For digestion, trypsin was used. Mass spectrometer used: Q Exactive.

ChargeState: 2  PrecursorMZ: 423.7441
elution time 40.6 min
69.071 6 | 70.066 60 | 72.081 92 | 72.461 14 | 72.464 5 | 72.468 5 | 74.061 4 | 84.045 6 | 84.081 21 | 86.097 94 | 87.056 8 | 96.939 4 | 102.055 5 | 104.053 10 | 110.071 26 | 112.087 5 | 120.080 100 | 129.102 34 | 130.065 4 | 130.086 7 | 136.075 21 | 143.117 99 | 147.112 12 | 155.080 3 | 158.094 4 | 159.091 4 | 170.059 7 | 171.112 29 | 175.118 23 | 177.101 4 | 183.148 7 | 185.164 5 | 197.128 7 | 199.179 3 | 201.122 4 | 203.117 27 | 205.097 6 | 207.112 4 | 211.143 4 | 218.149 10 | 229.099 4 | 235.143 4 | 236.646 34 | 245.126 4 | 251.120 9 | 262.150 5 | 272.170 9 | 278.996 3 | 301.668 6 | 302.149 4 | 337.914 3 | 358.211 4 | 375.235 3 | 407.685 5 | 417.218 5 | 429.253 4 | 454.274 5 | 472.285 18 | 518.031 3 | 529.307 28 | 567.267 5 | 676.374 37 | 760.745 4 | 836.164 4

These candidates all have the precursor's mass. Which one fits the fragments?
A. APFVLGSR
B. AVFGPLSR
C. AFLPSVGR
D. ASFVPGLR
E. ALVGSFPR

AVFGPLSR, labeled B.

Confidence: 99%
Fragment matches:
175.118 y1
262.150 y2
375.235 y3
472.285 y4
236.646 y4++
529.307 y5
676.374 y6
171.112 b2
158.094 y1-NH3
245.126 y2-NH3
454.274 y4-H2O
143.117 a2
155.080 int. GP
177.101 int. FG-CO
183.148 int. PL-CO
201.122 int. LS
205.097 int. FG
211.143 int. PL
302.149 int. FGP
70.066 immonium P
72.081 immonium V
86.097 immonium L/I
112.087 immonium R-NH3
120.080 immonium F